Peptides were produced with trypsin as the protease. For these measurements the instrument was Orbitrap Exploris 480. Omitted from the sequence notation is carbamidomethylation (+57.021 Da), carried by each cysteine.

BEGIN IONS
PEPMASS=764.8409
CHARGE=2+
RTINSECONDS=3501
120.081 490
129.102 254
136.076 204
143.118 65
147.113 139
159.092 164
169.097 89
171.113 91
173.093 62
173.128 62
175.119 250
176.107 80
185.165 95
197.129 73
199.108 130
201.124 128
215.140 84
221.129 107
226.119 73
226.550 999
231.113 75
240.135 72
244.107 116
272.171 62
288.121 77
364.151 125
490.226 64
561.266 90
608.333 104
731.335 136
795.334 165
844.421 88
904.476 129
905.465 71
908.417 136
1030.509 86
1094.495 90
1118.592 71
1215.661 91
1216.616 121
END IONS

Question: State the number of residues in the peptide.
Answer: 14 residues.

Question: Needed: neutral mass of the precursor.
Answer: 1527.667 Da, the result of (m/z minus 1.00728) times 2.

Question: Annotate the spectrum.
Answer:
147.113,y1 +K
490.226,y5
561.266,y6 +A
795.334,y8 +SM[Oxidation]
908.417,y9 +L
1094.495,y10 +W
364.151,b3 +FTD
129.102,y1-H2O
731.335,y8-CH4SO
844.421,y9-CH4SO
231.113,b2-H2O
221.129,a2
288.121,int. TDA
120.081,immonium F
159.092,immonium W

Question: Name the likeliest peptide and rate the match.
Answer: FTDAWLSM[Oxidation]AGNGDK (near certain)